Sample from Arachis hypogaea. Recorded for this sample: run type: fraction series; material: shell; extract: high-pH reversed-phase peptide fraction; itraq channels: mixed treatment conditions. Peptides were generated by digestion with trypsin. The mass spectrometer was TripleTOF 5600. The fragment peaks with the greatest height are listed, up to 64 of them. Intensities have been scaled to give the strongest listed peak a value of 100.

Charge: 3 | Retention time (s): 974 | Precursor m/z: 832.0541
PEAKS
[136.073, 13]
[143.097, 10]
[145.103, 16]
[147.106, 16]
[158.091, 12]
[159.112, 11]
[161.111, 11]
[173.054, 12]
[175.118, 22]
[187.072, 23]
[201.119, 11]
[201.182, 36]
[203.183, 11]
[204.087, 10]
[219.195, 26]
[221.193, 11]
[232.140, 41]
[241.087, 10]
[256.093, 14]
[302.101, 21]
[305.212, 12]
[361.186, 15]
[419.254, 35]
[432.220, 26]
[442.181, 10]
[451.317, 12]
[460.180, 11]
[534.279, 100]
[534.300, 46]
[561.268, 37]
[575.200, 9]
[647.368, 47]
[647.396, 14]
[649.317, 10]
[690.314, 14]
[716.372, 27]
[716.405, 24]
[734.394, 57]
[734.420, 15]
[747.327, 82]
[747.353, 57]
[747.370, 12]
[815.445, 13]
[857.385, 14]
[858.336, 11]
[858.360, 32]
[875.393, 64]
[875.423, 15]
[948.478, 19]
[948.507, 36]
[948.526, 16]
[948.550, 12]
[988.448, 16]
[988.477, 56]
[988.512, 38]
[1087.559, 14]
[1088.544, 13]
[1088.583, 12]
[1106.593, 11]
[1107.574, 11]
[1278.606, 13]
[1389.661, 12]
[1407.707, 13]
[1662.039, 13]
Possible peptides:
1. [iTRAQ8plex]-NDISVDTGN[Deamidated]GEVIQGEEAEGR [good]
Chemical formula: C94[13C]7H164N29[15N]O43
Precursor error: -14.8 ppm
Intensity explained: 56%
Bonds covered: 16 of 20
Precursor neutral mass: 2493.140 Da
Residues whose order the peaks leave open: V5-D6, T7-G10
Annotation: 175.118 = y1, 232.140 = y2, 361.186 = y3, 432.220 = y4, 561.268 = y5, 690.314 = y6, 747.327 = y7, 875.393 = y8, 988.477 = y9, 1087.559 = y10, 419.254 = b1, 534.279 = b2, 647.368 = b3, 734.394 = b4, 948.507 = b6, 1278.606 = b10, 158.091 = y1-NH3, 857.385 = y8-H2O, 858.360 = y8-NH3, 815.445 = b5-H2O, 1088.544 = b8-H2O, 1389.661 = b11-H2O, 173.054 = internal GN[Deamidated], 187.072 = internal GE, 302.101 = internal N[Deamidated]GE, 305.212 = whole tag